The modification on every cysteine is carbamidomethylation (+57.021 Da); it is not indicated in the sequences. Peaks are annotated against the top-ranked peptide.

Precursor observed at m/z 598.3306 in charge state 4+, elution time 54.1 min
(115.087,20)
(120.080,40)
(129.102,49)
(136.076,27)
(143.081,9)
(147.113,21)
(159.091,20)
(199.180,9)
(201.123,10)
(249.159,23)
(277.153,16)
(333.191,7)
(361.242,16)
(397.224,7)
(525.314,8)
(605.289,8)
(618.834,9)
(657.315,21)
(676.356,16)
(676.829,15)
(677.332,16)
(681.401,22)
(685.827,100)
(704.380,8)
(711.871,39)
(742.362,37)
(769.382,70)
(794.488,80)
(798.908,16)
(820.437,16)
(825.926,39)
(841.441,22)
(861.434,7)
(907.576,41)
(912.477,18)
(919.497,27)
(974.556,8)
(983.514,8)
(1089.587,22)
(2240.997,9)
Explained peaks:
mz,ion
115.087,int(AA-CO)
129.102,a(2)
143.081,int(AA)
147.113,y(1)
159.091,immonium W
361.242,y(3)
397.224,int(PWL)
525.314,int(IKPW)
605.289,y(11)-NH3²⁺
657.315,y(12)²⁺
676.829,y(13)-H2O²⁺
677.332,y(13)-H2O²⁺+i
681.401,b(6)
685.827,y(13)²⁺
704.380,y(6)
742.362,y(14)²⁺
794.488,b(7)
798.908,y(15)²⁺
841.441,y(7)
907.576,b(8)
912.477,y(8)
983.514,y(9)
Candidate: GVIKPWLLLGSQDAAHDLDTLK - confident
Modified residues: none
Matched intensity: 59%
Measured neutral mass: 2389.293 Da
Stretches of unproven order: G1-W6, S11-D13, D17-D19, T20-L21

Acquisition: Organism: Homo sapiens. Ion dissociation was performed by HCD.